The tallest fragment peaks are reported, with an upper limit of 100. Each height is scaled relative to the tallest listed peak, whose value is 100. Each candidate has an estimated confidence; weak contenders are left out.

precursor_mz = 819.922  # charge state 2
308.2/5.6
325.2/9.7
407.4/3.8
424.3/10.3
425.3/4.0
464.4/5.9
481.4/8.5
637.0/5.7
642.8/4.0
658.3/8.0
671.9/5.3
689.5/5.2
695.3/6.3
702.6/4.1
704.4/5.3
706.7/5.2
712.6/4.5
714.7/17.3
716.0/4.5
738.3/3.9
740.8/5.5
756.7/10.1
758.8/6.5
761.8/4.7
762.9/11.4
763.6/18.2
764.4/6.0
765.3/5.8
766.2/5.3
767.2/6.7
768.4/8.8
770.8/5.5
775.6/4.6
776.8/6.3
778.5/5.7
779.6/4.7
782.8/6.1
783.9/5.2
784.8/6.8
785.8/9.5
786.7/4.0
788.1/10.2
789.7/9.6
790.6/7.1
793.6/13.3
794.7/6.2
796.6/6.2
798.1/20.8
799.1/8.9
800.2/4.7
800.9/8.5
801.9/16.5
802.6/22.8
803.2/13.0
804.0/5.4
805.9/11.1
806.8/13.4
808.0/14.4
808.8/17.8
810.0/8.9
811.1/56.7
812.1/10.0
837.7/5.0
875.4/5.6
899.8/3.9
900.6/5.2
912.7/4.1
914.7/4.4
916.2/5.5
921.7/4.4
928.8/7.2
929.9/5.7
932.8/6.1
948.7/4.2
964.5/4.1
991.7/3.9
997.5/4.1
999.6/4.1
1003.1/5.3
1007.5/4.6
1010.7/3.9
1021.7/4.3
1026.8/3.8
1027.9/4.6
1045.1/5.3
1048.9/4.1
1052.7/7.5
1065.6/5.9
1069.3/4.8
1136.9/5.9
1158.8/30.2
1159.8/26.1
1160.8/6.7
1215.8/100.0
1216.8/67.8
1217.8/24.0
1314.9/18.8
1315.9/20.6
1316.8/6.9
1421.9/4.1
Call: NPLVGPEGGESVADVAK (confidence 99%)
Monoisotopic mass: 1637.8261 Da; Cleavages seen: 6 of 16; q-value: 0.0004; Order not shown by the fragments: N1-P2, P6-V12, A13-V15, A16-K17
Ion assignments: 1158.8 y12, 1215.8 y13 +G, 1314.9 y14 +V, 714.7 y15 2+ +L, 325.2 b3 +NPL, 424.3 b4 +V, 481.4 b5 +G, 1136.9 b12, 1421.9 b15 +ADV, 914.7 y10-H2O, 308.2 b3-NH3, 407.4 b4-NH3, 464.4 b5-NH3, 793.6 a9, 811.1 precursor-H2O 2+, 425.3 b4 iso1, 1159.8 y12 iso1, 1216.8 y13 iso1

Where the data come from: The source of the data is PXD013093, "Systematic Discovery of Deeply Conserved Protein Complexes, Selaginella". Sample source (organism): Selaginella moellendorffii. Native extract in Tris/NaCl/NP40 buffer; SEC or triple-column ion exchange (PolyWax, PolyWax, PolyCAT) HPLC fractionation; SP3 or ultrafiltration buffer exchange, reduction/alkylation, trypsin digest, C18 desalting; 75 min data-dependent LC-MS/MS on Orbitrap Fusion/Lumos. Recorded for this sample: run type: fraction series; material: green tissue; extract: native protein extract, size exclusion chromatography; fraction: SEC fraction 26. enzyme=trypsin. Instrument: Orbitrap Fusion Lumos. The fragment scans are low resolution (about ±0.5 m/z).